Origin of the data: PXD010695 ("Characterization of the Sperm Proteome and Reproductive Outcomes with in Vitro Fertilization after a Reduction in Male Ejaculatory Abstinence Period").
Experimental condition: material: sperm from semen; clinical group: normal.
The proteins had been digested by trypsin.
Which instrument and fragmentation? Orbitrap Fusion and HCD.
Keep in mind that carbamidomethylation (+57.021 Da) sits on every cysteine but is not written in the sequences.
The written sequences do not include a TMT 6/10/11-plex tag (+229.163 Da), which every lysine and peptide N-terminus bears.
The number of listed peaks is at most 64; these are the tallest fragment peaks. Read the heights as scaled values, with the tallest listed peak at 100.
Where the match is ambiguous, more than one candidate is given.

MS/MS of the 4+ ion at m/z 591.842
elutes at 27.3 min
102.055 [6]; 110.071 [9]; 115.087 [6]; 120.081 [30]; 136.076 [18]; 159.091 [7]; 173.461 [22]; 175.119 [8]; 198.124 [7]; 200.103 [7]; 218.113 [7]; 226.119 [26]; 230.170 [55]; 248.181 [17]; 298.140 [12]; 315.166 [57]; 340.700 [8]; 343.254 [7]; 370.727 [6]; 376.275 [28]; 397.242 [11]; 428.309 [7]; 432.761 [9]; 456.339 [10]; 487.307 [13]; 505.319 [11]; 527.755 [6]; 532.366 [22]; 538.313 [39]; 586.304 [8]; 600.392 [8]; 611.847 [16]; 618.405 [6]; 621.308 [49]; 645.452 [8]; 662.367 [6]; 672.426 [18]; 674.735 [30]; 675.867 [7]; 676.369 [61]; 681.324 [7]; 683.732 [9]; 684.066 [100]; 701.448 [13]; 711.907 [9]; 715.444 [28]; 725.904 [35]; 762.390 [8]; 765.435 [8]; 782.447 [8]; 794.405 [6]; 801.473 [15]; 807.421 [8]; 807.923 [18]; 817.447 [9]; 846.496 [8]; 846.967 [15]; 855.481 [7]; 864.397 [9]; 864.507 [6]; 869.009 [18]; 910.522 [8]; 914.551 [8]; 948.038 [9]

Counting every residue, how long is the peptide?
It has 14 residues.

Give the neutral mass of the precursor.
Take the m/z, subtract 1.00728, multiply what remains by 4, and you get 2363.339 Da.

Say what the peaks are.
218.113  y2 +QA
315.166  y3 +P
672.426  y4 +K
801.473  y5 +E
914.551  y6 +I
621.308  b3 +FED
538.313  b5 2+ +PK
611.847  b6 2+ +F
676.369  b7 2+ +E
725.904  b8 2+ +V
782.447  b9 2+ +I
846.967  b10 2+ +E
684.066  b11 3+ +K
200.103  y2-H2O
298.140  y3-NH3
198.124  int PQ-CO
226.119  int PQ
487.307  int EK
600.392  int IEK
102.055  imm E
120.081  imm F
230.170  cleaved tag

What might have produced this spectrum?
- FEDPKFEVIEKPQA - 0.99

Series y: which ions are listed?
y2, y3, y4, y5 and y6.

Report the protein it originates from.
ATP synthase peripheral stalk subunit F6, mitochondrial (ATP5PF, P18859), residues 95 to 108.

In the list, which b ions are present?
b3, b5, b6, b7, b8, b9, b10 and b11.